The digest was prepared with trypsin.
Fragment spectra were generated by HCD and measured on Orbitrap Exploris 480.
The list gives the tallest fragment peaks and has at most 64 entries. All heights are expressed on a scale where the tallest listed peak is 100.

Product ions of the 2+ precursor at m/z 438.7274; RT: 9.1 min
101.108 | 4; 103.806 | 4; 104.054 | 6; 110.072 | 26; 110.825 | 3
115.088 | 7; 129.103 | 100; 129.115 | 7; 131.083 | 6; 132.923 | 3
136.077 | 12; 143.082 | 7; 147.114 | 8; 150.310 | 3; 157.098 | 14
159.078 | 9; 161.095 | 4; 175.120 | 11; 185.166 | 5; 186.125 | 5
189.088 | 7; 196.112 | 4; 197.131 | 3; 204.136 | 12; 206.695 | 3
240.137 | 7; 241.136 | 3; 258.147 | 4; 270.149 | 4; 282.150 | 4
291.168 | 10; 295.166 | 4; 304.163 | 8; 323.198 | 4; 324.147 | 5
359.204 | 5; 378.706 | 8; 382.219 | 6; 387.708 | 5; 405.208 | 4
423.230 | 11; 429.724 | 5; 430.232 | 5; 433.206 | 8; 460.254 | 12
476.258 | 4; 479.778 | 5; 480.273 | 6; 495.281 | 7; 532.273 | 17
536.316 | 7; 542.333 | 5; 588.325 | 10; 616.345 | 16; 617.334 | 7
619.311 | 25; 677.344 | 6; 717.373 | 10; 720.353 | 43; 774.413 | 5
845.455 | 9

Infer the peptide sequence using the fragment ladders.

Precursor record: m/z 438.7274 | charge 2+ | neutral mass 875.440 Da.

y ladder, starting at 19.018 for water plus a proton, read from the C-terminus:
y1 175.120: +156.102 = R
y2 304.163: +129.043 = E
y3 433.206: +129.043 = E
y4 532.273: +99.067 = V
y5 619.311: +87.038 = S
y6 720.353: +101.042 = T
The last y ion falls 156.09 short of MH+, which corresponds to a gap consistent with R, or G + V

Take a proton (1.007) as the start and read the b series from the N-terminus:
b ion 157.098: +156.091 = a gap consistent with R, or G + V
b ion 258.147: +101.049 = T

Putting the steps together: {156.091}TSVEER. This is not a full sequence.

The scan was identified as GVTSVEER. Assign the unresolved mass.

156.091: GV, 156.090 by calculation
Total: 875.435 Da calculated, 875.440 Da from the precursor.

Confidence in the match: secure, 99%
Fragment ions:
a2	129.103
imm. R	129.115
b2	157.098
y1	175.120
int(TS)	189.088
b3-H2O	240.137
b3	258.147
y2	304.163
precursor-H2O 2+	429.724
y3	433.206
y4	532.273
y5	619.311
y6	720.353